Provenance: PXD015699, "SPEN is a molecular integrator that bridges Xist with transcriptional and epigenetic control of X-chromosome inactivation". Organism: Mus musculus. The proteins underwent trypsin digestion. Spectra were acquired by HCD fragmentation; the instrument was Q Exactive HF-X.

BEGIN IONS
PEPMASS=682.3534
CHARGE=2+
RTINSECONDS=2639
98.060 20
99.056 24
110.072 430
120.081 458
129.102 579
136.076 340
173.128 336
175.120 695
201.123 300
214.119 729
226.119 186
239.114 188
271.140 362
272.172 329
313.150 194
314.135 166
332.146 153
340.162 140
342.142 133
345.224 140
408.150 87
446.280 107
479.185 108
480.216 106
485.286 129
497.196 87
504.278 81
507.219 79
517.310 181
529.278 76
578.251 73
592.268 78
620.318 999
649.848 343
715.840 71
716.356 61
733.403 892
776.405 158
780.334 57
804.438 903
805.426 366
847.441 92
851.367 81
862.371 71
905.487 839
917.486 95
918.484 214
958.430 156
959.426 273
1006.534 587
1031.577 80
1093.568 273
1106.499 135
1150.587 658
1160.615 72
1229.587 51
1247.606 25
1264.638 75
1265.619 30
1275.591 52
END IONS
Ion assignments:
ion	m/z
y1	175.120
b2	214.119
b3	271.140
b4-18	340.162
y3	345.224
y5	517.310
y6	620.318
y7	733.403
y8	804.438
y9	905.487
y10	1006.534
y11	1093.568
y12	1150.587
y13-17	1247.606
y13	1264.638
Leading candidate: VNGSTTAICATGLR (99%)
Elemental formula: C55H98N18O20S | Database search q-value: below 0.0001 | From protein: Ubiquitin carboxyl-terminal hydrolase 3 (Usp3, Q91W36) | Residues: 149-162 | Species: Mus musculus